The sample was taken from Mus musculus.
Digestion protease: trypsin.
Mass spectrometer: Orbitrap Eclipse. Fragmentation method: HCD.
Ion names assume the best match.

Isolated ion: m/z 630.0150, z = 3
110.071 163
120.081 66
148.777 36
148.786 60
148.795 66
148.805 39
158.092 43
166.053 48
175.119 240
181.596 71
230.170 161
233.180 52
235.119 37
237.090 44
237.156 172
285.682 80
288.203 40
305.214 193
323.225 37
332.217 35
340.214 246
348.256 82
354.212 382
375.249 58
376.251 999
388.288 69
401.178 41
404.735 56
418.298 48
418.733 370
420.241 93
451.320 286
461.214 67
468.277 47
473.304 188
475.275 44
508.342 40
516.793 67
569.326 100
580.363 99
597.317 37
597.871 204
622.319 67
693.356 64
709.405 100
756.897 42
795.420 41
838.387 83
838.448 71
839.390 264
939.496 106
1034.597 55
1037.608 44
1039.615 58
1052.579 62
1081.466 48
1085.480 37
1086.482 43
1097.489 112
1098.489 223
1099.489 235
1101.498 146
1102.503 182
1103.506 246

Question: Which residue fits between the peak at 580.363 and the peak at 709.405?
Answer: The two peaks differ by 129.042; this matches glutamate (E), residue mass 129.043.

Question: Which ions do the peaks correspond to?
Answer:
ion	m/z
y1	451.320
y2	580.363
y3	709.405
y4	838.448
y5	939.496
y6	1052.579
y10²⁺	756.897
b1	376.251
b2	473.304
b4²⁺	354.212
b5²⁺	418.733
b6²⁺	475.275
b7-H2O²⁺	516.793
a1	348.256
internal PH	235.119
internal PPHE	461.214
imm. H	110.071
tag ion	305.214

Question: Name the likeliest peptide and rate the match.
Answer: [TMTpro]-APPHELTEEEK[TMTpro] (0.99)

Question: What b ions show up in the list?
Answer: b1, b2, b4, b5 and b6.

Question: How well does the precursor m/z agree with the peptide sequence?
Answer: The error is -0.2 ppm, given a calculated m/z of 630.0151.

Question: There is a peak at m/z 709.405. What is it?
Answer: m/z 709.405 is due to y3, that is, the last 3 residues (EEK), charge 1+.

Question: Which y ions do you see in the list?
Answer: y1, y2, y3, y4, y5, y6 and y10.